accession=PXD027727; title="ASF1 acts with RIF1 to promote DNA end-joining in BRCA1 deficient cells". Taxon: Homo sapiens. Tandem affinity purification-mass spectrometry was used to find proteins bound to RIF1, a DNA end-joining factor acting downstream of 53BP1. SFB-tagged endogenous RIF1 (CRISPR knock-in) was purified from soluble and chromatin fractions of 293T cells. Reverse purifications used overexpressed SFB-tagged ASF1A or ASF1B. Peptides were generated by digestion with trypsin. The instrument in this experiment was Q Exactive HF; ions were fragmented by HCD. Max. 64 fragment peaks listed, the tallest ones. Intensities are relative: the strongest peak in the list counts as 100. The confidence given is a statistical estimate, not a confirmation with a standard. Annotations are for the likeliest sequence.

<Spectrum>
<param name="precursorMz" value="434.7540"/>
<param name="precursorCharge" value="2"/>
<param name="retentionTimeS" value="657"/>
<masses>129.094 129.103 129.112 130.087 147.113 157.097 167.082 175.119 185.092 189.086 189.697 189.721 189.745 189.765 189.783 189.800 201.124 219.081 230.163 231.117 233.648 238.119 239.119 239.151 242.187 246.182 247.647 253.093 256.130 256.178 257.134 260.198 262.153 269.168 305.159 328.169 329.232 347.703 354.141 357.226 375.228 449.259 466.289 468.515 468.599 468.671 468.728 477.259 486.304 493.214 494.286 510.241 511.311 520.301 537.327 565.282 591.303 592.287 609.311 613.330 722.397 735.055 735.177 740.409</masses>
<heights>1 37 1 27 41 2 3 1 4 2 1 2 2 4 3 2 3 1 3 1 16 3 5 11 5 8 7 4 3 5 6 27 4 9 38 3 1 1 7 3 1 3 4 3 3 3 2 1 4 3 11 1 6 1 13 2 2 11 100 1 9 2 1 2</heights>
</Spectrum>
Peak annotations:
  129.103 y1-18
  129.112 Imm-R
  130.087 y1-17
  147.113 y1
  239.151 b2-17
  242.187 y2-18
  247.647 b4^2
  253.093 int(HD)
  256.178 b2
  260.198 y2
  305.159 b5^2
  329.232 a3
  354.141 int(THD)
  357.226 b3
  375.228 y3
  466.289 a4
  477.259 b4-17
  494.286 b4
  510.241 int(RTHD)
  591.303 b5-18
  592.287 b5-17
  609.311 b5
  613.330 y5
  722.397 b6
Best candidate: VRTHDLK
Posterior probability: 98%
Modifications: none | Elemental formula: C37H65N13O11 | Precursor mass error: +0.9 ppm | Share of listed intensity explained: 72% | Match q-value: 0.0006 | Taxon: Homo sapiens | Neutral mass: 867.493 Da | Order taken from the database: V1-R2